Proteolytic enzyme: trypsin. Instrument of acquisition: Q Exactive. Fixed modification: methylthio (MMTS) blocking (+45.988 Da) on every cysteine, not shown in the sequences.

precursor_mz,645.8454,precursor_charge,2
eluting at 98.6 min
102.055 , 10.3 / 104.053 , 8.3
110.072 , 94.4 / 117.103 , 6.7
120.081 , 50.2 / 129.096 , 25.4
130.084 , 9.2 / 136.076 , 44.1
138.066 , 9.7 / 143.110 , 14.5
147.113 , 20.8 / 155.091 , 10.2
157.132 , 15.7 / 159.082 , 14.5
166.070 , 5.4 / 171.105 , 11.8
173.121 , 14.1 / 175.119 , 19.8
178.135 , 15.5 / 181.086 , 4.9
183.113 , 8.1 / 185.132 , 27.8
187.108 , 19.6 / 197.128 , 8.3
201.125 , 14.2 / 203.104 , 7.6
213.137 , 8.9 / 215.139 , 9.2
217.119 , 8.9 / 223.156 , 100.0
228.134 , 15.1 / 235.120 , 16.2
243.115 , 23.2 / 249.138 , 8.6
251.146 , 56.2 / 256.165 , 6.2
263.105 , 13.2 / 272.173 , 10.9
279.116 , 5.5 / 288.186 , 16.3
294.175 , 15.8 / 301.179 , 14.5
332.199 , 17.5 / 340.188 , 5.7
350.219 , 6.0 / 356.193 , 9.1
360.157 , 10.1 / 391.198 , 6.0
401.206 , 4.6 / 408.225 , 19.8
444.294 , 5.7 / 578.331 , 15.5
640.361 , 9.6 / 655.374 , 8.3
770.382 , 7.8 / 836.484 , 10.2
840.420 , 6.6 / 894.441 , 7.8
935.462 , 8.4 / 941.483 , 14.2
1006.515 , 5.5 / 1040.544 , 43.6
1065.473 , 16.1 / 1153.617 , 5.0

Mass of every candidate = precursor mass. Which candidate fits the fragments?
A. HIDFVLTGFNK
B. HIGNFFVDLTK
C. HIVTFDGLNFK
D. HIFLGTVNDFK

C.

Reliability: almost certain
Ion assignments: 110.072 is imm. H, 120.081 is imm. F, 130.084 is y1-NH3, 147.113 is y1, 183.113 is int VT-H2O, 201.125 is int VT, 223.156 is a2, 228.134 is int LN, 251.146 is b2, 263.105 is int FD, 350.219 is b3, 391.198 is y3-NH3, 408.225 is y3, 578.331 is y5, 770.382 is b7, 840.420 is y7, 941.483 is y8, 1040.544 is y9, 1153.617 is y10